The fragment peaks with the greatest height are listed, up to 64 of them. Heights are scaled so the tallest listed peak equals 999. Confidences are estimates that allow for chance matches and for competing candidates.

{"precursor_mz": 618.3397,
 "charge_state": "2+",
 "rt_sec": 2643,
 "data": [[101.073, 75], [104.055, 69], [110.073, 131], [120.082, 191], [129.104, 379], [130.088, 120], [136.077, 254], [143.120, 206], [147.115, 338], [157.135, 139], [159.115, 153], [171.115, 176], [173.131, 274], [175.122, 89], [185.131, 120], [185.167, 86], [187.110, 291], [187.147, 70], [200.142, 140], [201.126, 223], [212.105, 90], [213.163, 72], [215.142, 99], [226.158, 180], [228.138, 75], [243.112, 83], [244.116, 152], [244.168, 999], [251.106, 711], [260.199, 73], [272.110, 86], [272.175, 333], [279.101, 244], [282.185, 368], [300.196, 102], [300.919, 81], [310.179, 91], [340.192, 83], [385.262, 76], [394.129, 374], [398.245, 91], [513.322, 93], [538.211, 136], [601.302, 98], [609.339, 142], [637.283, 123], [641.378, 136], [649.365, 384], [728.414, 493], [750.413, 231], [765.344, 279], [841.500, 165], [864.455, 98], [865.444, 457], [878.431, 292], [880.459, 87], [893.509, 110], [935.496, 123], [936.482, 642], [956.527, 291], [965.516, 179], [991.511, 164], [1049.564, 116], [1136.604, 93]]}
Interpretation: VSIAN[Deamidated]TPELYK
How sure: confident, 99%
Also possible: -
Mods: deamidation on N5; Calculated monoisotopic mass: 1234.6445 Da; Precursor mass error: +16.4 ppm; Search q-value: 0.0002; Observed mass: 1234.665 Da
Peak labels: y1 = 147.115, y2 = 310.179, y5 = 649.365, y6 = 750.413, y7 = 865.444, y8 = 936.482, y9 = 1049.564, y10 = 1136.604, b2 = 187.110, b3 = 300.196, y1-18 = 129.104, y1-17 = 130.088, b3-18 = 282.185, a2 = 159.115, internal PEL = 340.192, immonium Y = 136.077

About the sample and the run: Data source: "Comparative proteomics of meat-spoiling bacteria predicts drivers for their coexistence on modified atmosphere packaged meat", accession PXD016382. Conditions of this sample: material: bacterial cells; medium: meat simulation medium; time: exponential growth phase. The protein sample was treated with trypsin for digestion. Fragmentation by HCD; spectra measured on Q Exactive HF-X.